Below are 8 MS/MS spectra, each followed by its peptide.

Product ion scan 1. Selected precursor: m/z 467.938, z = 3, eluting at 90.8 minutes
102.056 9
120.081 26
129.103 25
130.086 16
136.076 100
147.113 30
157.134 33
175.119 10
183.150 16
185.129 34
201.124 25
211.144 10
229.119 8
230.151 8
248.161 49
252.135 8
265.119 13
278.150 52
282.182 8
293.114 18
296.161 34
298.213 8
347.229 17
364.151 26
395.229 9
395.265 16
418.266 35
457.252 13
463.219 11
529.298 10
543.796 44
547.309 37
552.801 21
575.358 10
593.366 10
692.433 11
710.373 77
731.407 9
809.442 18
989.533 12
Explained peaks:
| m/z | ion |
|---|---|
| 147.113 | y1 |
| 248.161 | y2 |
| 347.229 | y3 |
| 418.266 | y4 |
| 547.309 | y5 |
| 710.373 | y6 |
| 809.442 | y7 |
| 552.801 | y10(2+) |
| 185.129 | b2 |
| 298.213 | b3 |
| 395.265 | b4 |
| 593.366 | b6 |
| 692.433 | b7 |
| 129.103 | y1-H2O |
| 130.086 | y1-NH3 |
| 230.151 | y2-H2O |
| 201.124 | y4-NH3(2+) |
| 529.298 | y5-H2O |
| 989.533 | y9-H2O |
| 543.796 | y10-H2O(2+) |
| 575.358 | b6-H2O |
| 157.134 | a2 |
| 183.150 | int LP-CO |
| 211.144 | int LP |
| 265.119 | int YE-CO |
| 278.150 | int PPT-H2O |
| 282.182 | int ALP |
| 293.114 | int YE |
| 296.161 | int PPT |
| 364.151 | int YEA |
| 395.229 | int PPTV |
| 463.219 | int VYEA |
| 102.056 | imm(E) |
| 136.076 | imm(Y) |
Likeliest peptide: LALPPTVYEAVTK, 0.99
Elemental formula: C66H108N14O19 | Monoisotopic mass: 1400.7915 Da | Intensity explained: 92% | Backbone bonds with an ion: 10 of 12 | Observed mass: 1400.792 Da

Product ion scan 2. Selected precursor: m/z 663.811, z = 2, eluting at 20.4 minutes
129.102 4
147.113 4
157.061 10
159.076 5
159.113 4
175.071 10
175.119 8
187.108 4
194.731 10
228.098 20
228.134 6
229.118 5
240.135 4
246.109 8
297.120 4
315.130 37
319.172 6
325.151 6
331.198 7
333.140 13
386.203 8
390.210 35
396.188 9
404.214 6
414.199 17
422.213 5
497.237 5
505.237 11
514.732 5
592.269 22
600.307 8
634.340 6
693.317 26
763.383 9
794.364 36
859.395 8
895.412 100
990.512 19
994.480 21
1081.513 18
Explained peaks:
| m/z | ion |
|---|---|
| 175.119 | y1 |
| 319.172 | y3 |
| 390.210 | y4 |
| 505.237 | y5 |
| 592.269 | y6 |
| 693.317 | y7 |
| 794.364 | y8 |
| 895.412 | y9 |
| 994.480 | y10 |
| 1081.513 | y11 |
| 175.071 | b2 |
| 246.109 | b3 |
| 333.140 | b4 |
| 157.061 | b2-H2O |
| 228.098 | b3-H2O |
| 315.130 | b4-H2O |
| 414.199 | b5-H2O |
| 159.076 | int SA |
| 159.113 | int SV-CO |
| 187.108 | int SV |
Likeliest peptide: SSASVTTTSN(+0.98)ASGR, 0.99
Elemental formula: C50H87N17O25 | Monoisotopic mass: 1325.6059 Da | Intensity explained: 75% | Backbone bonds with an ion: 11 of 13 | Observed mass: 1325.607 Da

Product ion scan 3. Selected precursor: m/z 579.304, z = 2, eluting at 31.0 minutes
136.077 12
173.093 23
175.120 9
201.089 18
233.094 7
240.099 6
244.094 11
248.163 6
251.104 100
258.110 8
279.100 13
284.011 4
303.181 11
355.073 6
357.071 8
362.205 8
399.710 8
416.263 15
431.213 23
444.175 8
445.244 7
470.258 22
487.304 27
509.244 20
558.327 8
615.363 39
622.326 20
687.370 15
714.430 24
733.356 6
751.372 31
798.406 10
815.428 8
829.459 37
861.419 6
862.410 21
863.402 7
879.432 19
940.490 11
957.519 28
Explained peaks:
| m/z | ion |
|---|---|
| 175.120 | y1 |
| 303.181 | y2 |
| 416.263 | y3 |
| 487.304 | y4 |
| 615.363 | y5 |
| 714.430 | y6 |
| 829.459 | y7 |
| 957.519 | y8 |
| 201.089 | b2 |
| 444.175 | b4 |
| 940.490 | y8-NH3 |
| 470.258 | y8-H2O(2+) |
| 173.093 | a2 |
| 240.099 | int EQ-H2O |
| 244.094 | int QD |
| 258.110 | int EQ |
Likeliest peptide: AEQDVQALQR, 0.99
Elemental formula: C47H80N16O18 | Monoisotopic mass: 1156.5836 Da | Intensity explained: 45% | Backbone bonds with an ion: 8 of 9 | Observed mass: 1156.593 Da

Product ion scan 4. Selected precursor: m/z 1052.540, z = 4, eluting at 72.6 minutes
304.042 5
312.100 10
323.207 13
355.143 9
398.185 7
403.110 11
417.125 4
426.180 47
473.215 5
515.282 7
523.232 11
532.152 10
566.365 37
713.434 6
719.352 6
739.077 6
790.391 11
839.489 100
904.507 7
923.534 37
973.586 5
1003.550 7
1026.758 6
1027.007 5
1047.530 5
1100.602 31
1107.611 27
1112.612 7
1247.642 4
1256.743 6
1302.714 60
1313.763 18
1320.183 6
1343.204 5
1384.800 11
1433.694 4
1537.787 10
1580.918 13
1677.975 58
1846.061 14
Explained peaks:
| m/z | ion |
|---|---|
| 566.365 | y5 |
| 713.434 | y6 |
| 973.586 | y8 |
| 1256.743 | y11 |
| 1313.763 | y12 |
| 1384.800 | y13 |
| 1580.918 | y15 |
| 1677.975 | y16 |
| 839.489 | y16(2+) |
| 1846.061 | y18 |
| 923.534 | y18(2+) |
| 1003.550 | y19(2+) |
| 1100.602 | y21(2+) |
| 323.207 | int PPK |
| 355.143 | int C(+57.02)PP |
| 426.180 | int PC(+57.02)PA |
| 523.232 | int PPC(+57.02)PA |
Likeliest peptide: NTKVDKTVERKC(+57.02)C(+57.02)VEC(+57.02)PPC(+57.02)PAPPVAGPSVFLFPPKPK, 0.90
Elemental formula: C187H300N50O52S4 | Monoisotopic mass: 4206.1251 Da | Intensity explained: 65% | Backbone bonds with an ion: 11 of 36 | Observed mass: 4206.131 Da

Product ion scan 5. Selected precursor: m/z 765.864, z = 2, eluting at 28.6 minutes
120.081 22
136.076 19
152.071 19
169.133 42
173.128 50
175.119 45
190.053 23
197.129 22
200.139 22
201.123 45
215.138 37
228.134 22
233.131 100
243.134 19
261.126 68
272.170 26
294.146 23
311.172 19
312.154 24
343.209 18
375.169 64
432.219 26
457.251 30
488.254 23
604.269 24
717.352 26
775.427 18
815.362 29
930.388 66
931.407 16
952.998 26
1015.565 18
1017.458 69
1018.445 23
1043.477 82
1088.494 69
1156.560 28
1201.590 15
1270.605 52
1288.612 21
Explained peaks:
| m/z | ion |
|---|---|
| 175.119 | y1 |
| 272.170 | y2 |
| 343.209 | y3 |
| 457.251 | y4 |
| 815.362 | y7 |
| 930.388 | y8 |
| 1043.477 | y9 |
| 1156.560 | y10 |
| 1270.605 | y11 |
| 261.126 | b2 |
| 375.169 | b3 |
| 488.254 | b4 |
| 197.129 | b2-CH4SO |
| 311.172 | b3-CH4SO |
| 233.131 | a2 |
| 200.139 | int IN-CO |
| 228.134 | int IN |
Likeliest peptide: M(+15.99)INILDENDNAPR, 0.99
Elemental formula: C62H103N19O24S | Monoisotopic mass: 1529.7144 Da | Intensity explained: 51% | Backbone bonds with an ion: 9 of 12 | Observed mass: 1529.713 Da

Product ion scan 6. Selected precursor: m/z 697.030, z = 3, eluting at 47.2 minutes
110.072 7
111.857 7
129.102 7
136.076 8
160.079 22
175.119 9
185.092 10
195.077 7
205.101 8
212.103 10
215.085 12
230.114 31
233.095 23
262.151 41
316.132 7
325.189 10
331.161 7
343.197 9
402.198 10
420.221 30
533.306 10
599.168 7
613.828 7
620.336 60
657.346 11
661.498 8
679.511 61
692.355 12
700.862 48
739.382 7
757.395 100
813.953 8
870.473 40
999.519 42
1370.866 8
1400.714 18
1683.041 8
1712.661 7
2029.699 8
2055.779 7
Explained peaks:
| m/z | ion |
|---|---|
| 175.119 | y1 |
| 420.221 | y4 |
| 533.306 | y5 |
| 620.336 | y6 |
| 757.395 | y7 |
| 870.473 | y8 |
| 999.519 | y9 |
| 613.828 | y11(2+) |
| 657.346 | y12(2+) |
| 1400.714 | y13 |
| 700.862 | y13(2+) |
| 813.953 | y15(2+) |
| 233.095 | b2 |
| 739.382 | y7-H2O |
| 692.355 | y13-NH3(2+) |
| 215.085 | b2-H2O |
| 316.132 | b3-H2O |
| 205.101 | a2 |
| 212.103 | int TQ-H2O |
| 230.114 | int TQ |
| 325.189 | int TQL-H2O |
| 331.161 | int TTQ |
| 343.197 | int TQL |
| 402.198 | int ISSN |
| 110.072 | imm(H) |
Likeliest peptide: MTTQLISSNLELHSLSTGR via the M+1 peak, 0.90
Elemental formula: C87H150N26O31S | Monoisotopic mass: 2087.0681 Da | Intensity explained: 72% | Backbone bonds with an ion: 12 of 18 | Observed mass: 2088.068 Da (M+1 peak)

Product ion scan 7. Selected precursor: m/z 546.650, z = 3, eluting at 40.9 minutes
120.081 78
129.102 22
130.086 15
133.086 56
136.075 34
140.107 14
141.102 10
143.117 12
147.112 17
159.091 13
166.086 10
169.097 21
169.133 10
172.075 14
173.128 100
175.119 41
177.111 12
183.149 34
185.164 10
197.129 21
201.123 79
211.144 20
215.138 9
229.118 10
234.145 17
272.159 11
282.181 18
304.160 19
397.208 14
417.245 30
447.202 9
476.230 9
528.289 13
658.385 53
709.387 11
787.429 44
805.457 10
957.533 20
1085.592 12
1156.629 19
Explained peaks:
| m/z | ion |
|---|---|
| 175.119 | y1 |
| 304.160 | y2 |
| 417.245 | y3 |
| 658.385 | y5 |
| 787.429 | y6 |
| 957.533 | y8 |
| 1085.592 | y10 |
| 1156.629 | y11 |
| 201.123 | b2 |
| 272.159 | b3 |
| 173.128 | a2 |
| 141.102 | int AP-CO |
| 169.097 | int AP |
| 183.149 | int PL-CO |
| 211.144 | int PL |
| 282.181 | int LAP |
Likeliest peptide: SLAPLAGAGLELQLER, 0.90
Elemental formula: C72H124N20O23 | Monoisotopic mass: 1636.9148 Da | Intensity explained: 55% | Backbone bonds with an ion: 10 of 15 | Observed mass: 1636.928 Da

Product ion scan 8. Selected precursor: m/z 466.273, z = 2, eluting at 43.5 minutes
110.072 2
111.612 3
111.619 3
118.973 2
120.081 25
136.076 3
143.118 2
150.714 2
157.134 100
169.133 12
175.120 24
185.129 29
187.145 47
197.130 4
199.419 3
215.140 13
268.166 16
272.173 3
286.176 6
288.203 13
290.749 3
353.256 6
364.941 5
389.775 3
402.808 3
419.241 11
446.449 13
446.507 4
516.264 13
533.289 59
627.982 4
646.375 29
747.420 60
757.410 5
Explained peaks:
| m/z | ion |
|---|---|
| 175.120 | y1 |
| 288.203 | y2 |
| 419.241 | y3 |
| 533.289 | y4 |
| 646.375 | y5 |
| 747.420 | y6 |
| 185.129 | b2 |
| 286.176 | b3 |
| 516.264 | y4-NH3 |
| 268.166 | b3-H2O |
| 157.134 | a2 |
| 187.145 | int LT-CO |
| 197.130 | int LT-H2O |
| 215.140 | int LT |
Likeliest peptide: ALTLNMIR, 0.99
Elemental formula: C40H74N12O11S | Monoisotopic mass: 930.5321 Da | Intensity explained: 80% | Backbone bonds with an ion: 6 of 7 | Observed mass: 930.531 Da

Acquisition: The sample was prepared from Homo sapiens. Fragmentation | HCD.